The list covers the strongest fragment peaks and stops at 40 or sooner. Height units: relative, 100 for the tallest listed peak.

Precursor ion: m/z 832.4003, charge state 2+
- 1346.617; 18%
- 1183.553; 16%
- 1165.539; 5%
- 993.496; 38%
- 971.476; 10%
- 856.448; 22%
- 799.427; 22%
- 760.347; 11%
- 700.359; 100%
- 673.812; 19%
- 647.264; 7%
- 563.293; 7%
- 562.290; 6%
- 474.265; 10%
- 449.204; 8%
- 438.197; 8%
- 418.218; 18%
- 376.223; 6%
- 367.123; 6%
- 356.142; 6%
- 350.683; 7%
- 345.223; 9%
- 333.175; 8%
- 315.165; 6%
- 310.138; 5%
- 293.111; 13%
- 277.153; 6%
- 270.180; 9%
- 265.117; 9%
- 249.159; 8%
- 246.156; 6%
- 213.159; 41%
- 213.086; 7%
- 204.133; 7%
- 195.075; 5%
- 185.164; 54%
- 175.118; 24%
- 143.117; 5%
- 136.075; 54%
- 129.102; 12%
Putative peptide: VLYE(cam)MDGVPEEVAR - low, 60%; alternatively (cam)-VLYEMDGVPEEVAR - very low, 10%
Same sequence; the site is what is uncertain.
Explained peaks (top candidate): 136.075 immonium Y; 175.118 y_1+; 185.164 a_2+; 213.159 b_2+; 246.156 y_2+; 249.159 internal LY-CO; 277.153 internal LY; 345.223 y_3+; 356.142 internal PEE; 376.223 b_3+; 474.265 y_4+; 562.290 b_4+; 700.359 y_6+; 799.427 y_7+; 856.448 y_8+; 971.476 y_9+

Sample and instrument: The digest was prepared with trypsin. MS2 spectra: HCD, acquired on Q Exactive HF.